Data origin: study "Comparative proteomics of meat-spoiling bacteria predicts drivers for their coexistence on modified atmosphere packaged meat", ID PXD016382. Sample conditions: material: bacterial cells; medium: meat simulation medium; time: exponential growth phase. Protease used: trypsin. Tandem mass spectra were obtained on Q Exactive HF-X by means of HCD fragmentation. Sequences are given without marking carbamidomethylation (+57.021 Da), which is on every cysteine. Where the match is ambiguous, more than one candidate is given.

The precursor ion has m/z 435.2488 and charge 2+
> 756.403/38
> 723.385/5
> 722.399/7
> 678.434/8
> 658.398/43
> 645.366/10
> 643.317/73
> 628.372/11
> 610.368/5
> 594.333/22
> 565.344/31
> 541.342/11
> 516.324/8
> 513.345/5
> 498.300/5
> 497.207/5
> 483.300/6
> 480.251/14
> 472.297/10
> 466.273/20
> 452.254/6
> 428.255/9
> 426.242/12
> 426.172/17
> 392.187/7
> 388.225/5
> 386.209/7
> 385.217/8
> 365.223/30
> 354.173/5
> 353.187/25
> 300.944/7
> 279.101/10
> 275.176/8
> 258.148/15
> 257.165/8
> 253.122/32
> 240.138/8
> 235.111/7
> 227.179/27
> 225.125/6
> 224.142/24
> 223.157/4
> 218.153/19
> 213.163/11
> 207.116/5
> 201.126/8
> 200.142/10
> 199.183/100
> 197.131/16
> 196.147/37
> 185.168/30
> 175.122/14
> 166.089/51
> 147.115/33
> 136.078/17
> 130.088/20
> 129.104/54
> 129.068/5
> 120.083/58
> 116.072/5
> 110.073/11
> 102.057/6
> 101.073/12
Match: ILYDFAK - high, 99%
Molecular formula: C43H64N8O11
Precursor error: +15.6 ppm
Explained intensity: 48%
Bonds covered: 6 of 6
Source protein: Large ribosomal subunit protein uL10 (rplJ, A0A1D2L463)
Position in protein: 97-103
Residues whose order the peaks leave open: none
Fragment assignments: 120.083 Imm-F, 129.104 y1-H2O, 130.088 y1-NH3, 136.078 Imm-Y, 147.115 y1, 199.183 a2, 200.142 y2-H2O, 201.126 y2-NH3, 218.153 y2, 227.179 b2, 365.223 y3, 392.187 int(LYD), 426.172 int(YDF), 426.242 p-H2O^2+, 480.251 y4, 497.207 int(YDFA), 643.317 y5, 723.385 b6, 756.403 y6